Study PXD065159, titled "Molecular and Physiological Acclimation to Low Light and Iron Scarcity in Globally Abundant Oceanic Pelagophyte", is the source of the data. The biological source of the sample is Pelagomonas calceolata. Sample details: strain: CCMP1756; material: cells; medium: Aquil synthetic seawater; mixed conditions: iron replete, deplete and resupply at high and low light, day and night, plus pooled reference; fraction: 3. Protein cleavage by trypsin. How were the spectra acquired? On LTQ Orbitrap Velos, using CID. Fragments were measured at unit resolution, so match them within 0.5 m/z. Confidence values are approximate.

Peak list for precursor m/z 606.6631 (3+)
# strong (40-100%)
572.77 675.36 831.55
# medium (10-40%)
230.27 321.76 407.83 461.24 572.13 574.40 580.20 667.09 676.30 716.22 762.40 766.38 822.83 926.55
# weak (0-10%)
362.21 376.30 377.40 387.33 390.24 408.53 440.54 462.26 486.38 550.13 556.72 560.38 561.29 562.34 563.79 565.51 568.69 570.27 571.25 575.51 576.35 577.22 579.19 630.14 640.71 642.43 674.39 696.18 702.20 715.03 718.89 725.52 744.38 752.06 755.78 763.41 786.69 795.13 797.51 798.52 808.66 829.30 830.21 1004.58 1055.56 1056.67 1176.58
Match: (tmt)-C(cam)AVDSIEGDRVVLR
Certainty: very high
PTMs: a TMT 6/10/11-plex tag on the N-terminus and carbamidomethylation on C1 | Calculated mass: 1816.9668 Da | Matched intensity: 56% | Cleavages seen: 11 of 13 | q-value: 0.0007 | Protein's organism: Pelagomonas calceolata | Stretches of unproven order: I6-E7, G8-D9
Peak annotations:
y5++	321.76
a1+	362.21
y3+	387.33
b1+	390.24
y7++	407.83
b2+	461.24
y4+	486.38
b3+	560.38
y10-NH3++ or y10-H2O++	563.79
y10++	572.77
y11++	630.14
y5+	642.43
b10++	667.09
b4+	675.36
b4+ isotope	676.30
y13++	715.03
b11++	716.22
b5-H2O+	744.38
b5+	762.40
b5+ isotope	763.41
b12++	766.38
y7-NH3+	797.51
y7-NH3+ isotope	798.52
b13++	822.83
y8-NH3+	926.55
b7+	1004.58
b9+	1176.58